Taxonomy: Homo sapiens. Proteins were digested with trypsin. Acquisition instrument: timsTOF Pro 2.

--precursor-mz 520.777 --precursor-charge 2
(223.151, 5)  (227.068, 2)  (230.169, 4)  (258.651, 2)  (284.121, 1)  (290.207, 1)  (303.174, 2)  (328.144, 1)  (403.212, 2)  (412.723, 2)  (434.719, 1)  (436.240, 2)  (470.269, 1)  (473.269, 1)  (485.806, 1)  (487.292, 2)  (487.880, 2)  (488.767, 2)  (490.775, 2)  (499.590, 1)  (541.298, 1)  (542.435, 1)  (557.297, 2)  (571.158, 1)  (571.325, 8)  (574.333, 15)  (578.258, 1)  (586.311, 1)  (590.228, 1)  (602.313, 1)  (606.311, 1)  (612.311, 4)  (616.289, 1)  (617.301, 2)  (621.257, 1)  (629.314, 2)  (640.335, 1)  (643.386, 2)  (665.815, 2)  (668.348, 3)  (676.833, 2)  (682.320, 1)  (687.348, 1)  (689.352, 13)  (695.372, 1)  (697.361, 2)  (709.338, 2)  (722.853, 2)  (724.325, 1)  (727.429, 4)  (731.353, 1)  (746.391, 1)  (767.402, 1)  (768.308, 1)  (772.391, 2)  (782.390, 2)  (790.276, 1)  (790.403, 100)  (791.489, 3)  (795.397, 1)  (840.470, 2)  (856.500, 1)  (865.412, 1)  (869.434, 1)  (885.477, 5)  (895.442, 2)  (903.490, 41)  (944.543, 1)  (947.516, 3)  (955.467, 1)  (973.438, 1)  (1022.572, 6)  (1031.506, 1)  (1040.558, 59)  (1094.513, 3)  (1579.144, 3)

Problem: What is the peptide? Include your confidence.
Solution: HITDSGLAAR
Certainty: confident, 99%
Alternative assignments: nothing close

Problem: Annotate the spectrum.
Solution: {"y(5)": 487.292, "y(6)": 574.333, "y(7)": 689.352, "y(8)": 790.403, "y(9)": 903.490, "b(8)": 795.397, "y(5)-NH3": 470.269, "y(6)-NH3": 557.297, "y(8)-H2O": 772.391, "y(9)-H2O": 885.477, "a(2)": 223.151, "a(8)": 767.402}